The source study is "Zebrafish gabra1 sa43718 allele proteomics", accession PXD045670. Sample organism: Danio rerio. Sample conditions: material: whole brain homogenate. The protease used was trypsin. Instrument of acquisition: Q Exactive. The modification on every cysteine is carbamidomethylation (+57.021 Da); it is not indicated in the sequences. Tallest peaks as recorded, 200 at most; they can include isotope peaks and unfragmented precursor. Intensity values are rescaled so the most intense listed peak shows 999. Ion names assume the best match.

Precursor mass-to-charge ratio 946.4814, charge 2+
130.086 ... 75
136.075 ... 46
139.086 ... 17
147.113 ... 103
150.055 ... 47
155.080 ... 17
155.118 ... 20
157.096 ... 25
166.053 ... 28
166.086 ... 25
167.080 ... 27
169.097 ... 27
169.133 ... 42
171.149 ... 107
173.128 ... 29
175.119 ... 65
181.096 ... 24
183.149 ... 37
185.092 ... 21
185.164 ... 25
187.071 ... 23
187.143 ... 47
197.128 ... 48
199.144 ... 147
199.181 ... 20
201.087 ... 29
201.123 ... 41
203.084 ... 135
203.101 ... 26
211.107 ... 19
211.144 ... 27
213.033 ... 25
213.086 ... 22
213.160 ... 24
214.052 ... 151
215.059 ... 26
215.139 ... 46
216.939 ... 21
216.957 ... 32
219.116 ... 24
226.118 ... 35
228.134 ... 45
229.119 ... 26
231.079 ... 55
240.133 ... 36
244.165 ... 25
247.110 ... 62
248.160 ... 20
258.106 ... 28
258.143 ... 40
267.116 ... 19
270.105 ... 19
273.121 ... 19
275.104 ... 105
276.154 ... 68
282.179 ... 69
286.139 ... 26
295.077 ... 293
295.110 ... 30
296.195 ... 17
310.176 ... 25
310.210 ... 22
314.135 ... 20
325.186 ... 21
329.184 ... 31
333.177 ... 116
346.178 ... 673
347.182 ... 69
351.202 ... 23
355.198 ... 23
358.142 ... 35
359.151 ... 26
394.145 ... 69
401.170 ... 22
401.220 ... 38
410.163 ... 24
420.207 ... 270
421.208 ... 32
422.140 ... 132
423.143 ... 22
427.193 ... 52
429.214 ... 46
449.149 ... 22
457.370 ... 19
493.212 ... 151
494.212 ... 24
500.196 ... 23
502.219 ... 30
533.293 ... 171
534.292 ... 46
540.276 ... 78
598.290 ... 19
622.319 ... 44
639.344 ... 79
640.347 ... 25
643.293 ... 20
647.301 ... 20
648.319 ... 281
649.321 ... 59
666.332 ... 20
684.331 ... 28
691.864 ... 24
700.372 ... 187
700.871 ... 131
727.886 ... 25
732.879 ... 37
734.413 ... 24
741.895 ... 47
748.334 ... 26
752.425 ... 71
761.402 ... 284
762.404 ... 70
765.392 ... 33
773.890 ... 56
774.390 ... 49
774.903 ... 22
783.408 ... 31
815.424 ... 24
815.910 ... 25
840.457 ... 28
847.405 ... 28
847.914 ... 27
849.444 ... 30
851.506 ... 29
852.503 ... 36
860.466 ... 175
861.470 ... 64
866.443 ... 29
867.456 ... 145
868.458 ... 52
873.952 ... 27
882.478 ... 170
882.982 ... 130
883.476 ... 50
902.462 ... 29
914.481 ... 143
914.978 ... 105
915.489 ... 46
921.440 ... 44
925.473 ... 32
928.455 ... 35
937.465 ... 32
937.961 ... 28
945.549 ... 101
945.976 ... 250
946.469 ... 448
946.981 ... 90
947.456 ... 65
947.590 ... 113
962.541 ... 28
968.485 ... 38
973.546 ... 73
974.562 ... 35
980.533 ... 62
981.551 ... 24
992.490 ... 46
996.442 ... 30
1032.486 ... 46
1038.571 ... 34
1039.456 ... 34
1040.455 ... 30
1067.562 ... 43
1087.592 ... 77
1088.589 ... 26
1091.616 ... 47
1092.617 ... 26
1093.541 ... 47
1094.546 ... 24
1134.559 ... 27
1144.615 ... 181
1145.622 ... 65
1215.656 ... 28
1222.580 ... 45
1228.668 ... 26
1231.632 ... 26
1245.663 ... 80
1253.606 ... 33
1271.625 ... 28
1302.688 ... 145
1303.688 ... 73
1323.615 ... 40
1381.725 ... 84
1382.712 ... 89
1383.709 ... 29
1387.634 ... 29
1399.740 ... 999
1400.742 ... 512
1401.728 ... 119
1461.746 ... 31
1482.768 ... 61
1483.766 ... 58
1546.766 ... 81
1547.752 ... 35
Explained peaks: y1 = 147.11, y2 = 276.15, y3 = 333.18, y4 = 420.21, y5 = 533.29, y6 = 648.32, y7 = 761.40, y8 = 860.47, y9 = 973.55, y10 = 1087.59, y11 = 1144.62, y12 = 1245.66, y13 = 1302.69, y14 = 1399.74, y14^2+ = 700.37, y15 = 1546.77, y15^2+ = 773.89, y16^2+ = 847.41, b2 = 199.14, b3 = 346.18, b4 = 493.21, b7 = 748.33, b10 = 1032.49, y1-NH3 = 130.09, y2-H2O = 258.14, y14-H2O = 1381.73, y14-NH3 = 1382.71, y14-NH3^2+ = 691.86, y15-CH4SO = 1482.77, y15-CH4SO^2+ = 741.90, b3-CH4SO = 282.18, b4-CH4SO = 429.21, b7-CH4SO = 684.33, b10-CH4SO = 968.49, a2 = 171.15, parent-CH4SO^2+ = 914.48, parent-H2O^2+ = 937.47, parent^2+ = 946.47, internal-PG = 155.08, internal-IS-CO = 173.13, internal-LV-CO = 185.16, internal-GE = 187.07, internal-IS = 201.12, internal-LV = 213.16, internal-VM(ox)-CO = 219.12, internal-NL = 228.13, internal-ID = 229.12, internal-VM(ox) = 247.11, internal-M(ox)M(ox) = 295.08, internal-VM(ox)M(ox) = 394.15, internal-PGTGN = 427.19, internal-M(ox)M(ox)PG = 449.15, internal-PGTGNL = 540.28, b3 13C = 347.18, y4 13C = 421.21, b4 13C = 494.21, y5 13C = 534.29, y6 13C = 649.32, y14^2+ 13C = 700.87, y7 13C = 762.40, y15^2+ 13C = 774.39, y16^2+ 13C = 847.91, y8 13C = 861.47, parent-CH4SO^2+ 13C = 914.98, parent-H2O^2+ 13C = 937.96, y10 13C = 1088.59, y11 13C = 1145.62, y13 13C = 1303.69, y14-NH3 13C = 1383.71, y14 13C = 1400.74, y15-CH4SO 13C = 1483.77
Best candidate: VVM(ox)M(ox)PGTGNLVIDISGEK, very high, 99%
PTMs: oxidation on M3 and oxidation on M4 | Formula: C80H138N20O28S2 | Calculated monoisotopic mass: 1890.9431 Da | Mass error: +2.7 ppm | Intensity explained: 61% | Protein match: Neural cell adhesion molecule L1 (nrcama, A0A8M2BC02) | Position in protein: 95-112 | Organism: Danio rerio | Precursor neutral mass: 1890.948 Da